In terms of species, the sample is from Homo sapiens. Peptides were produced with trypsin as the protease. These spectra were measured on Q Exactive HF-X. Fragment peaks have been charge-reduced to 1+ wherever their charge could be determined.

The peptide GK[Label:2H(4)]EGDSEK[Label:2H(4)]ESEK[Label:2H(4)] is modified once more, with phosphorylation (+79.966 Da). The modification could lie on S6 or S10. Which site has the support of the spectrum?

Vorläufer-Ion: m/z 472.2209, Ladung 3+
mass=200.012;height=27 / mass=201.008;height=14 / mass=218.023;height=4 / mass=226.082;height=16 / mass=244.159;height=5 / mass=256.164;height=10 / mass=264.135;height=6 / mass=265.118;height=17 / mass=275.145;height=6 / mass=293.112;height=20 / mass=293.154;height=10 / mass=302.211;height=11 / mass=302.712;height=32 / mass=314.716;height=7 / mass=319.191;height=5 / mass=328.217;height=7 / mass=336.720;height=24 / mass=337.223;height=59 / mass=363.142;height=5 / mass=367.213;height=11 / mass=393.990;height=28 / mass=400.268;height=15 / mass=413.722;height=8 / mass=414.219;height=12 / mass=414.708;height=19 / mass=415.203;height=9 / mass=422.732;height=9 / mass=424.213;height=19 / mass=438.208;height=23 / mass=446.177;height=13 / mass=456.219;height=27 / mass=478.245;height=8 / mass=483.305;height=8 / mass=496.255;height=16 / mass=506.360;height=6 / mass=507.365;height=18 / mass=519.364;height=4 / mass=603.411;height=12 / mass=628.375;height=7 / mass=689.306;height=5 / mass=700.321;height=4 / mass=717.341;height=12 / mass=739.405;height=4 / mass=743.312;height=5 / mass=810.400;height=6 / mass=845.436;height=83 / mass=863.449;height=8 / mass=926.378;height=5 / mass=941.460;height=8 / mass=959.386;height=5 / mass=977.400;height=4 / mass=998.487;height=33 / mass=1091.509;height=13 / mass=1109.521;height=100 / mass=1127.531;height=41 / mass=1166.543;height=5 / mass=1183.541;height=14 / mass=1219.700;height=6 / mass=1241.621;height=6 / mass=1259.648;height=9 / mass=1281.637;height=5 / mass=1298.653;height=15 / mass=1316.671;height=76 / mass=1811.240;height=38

Compatible with y3 at 367.213, y4 at 496.255 and y5 at 628.375: S6. Not compatible: S10. S6 carries the modification: GK[Label:2H(4)]EGDS[Phospho]EK[Label:2H(4)]ESEK[Label:2H(4)].

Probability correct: 99%
What each peak is:
1127.531,y10-H3PO4
998.487,y9-H3PO4
496.255,y4
367.213,y3
1259.648,y11-H3PO4
478.245,y4-H2O
413.722,y7-H3PO4++
941.460,y8-H3PO4
628.375,y5
319.191,b3
689.306,b7-H3PO4
1166.543,b11-H3PO4
739.405,y6-H2O